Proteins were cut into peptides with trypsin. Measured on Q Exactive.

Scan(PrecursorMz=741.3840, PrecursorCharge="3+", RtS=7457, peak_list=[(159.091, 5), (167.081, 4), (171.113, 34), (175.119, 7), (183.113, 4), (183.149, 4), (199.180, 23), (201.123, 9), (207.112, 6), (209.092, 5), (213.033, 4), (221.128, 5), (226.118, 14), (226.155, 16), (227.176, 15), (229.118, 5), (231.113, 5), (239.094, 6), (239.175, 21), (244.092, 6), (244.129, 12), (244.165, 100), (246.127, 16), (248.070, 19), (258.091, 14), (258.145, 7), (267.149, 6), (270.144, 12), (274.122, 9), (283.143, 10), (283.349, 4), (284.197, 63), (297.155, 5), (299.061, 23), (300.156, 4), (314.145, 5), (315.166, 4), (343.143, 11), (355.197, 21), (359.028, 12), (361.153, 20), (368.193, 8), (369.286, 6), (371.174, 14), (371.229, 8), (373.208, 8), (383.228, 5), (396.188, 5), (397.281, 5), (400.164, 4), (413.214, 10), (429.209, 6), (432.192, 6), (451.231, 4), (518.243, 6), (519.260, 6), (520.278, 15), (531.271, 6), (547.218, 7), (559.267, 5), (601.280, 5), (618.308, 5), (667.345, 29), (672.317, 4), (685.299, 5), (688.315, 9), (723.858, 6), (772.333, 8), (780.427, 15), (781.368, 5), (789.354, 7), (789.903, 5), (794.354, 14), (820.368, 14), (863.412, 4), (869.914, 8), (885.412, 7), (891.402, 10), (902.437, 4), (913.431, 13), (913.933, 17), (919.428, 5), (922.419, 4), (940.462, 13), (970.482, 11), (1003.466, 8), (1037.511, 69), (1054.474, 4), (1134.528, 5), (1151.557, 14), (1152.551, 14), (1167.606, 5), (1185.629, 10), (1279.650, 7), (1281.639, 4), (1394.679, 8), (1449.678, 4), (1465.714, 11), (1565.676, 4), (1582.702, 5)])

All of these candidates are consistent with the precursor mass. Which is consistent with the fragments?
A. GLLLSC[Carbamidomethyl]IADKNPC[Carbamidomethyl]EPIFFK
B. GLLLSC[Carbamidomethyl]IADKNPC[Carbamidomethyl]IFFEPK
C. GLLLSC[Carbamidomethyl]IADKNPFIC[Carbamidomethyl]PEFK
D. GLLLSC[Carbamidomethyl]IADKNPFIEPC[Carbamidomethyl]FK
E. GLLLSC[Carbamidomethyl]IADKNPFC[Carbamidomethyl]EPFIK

B fits best. Matched b and y fragment ions: 16 for A, 19 for B, 15 for C, 14 for D and 14 for E.

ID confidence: 99%
Fragment annotation:
y2	244.17
y8	1037.51
b3	284.20
b2	171.11
y5	667.35
internal LL-28	199.18
y3-18	355.20
internal LSC[Carbamidomethyl]	361.15
internal SC[Carbamidomethyl]	248.07
y15^2+i	913.93
internal C[Carbamidomethyl]I-28	246.13
y2-18	226.16
y6	780.43
internal LL	227.18
y4	520.28
y9+i	1152.55
internal PC[Carbamidomethyl]	258.09
internal PC[Carbamidomethyl]IFFE	794.35
internal PC[Carbamidomethyl]I	371.17
y9	1151.56
y15^2	913.43
y7	940.46
internal DK	244.13
internal LSC[Carbamidomethyl]-18	343.14
y12	1465.71
b11	1185.63
internal LS	201.12
internal C[Carbamidomethyl]I	274.12
y11	1394.68
y3	373.21
y14^2	869.91
y10	1279.65
internal ADKN	429.21
internal SC[Carbamidomethyl]IA	432.19
internal PC[Carbamidomethyl]IF	518.24
a4	369.29
y8^2	519.26
y9-17	1134.53
b4	397.28
y13^2	789.90
internal LS-18	183.11
internal ADK	315.17
internal IAD	300.16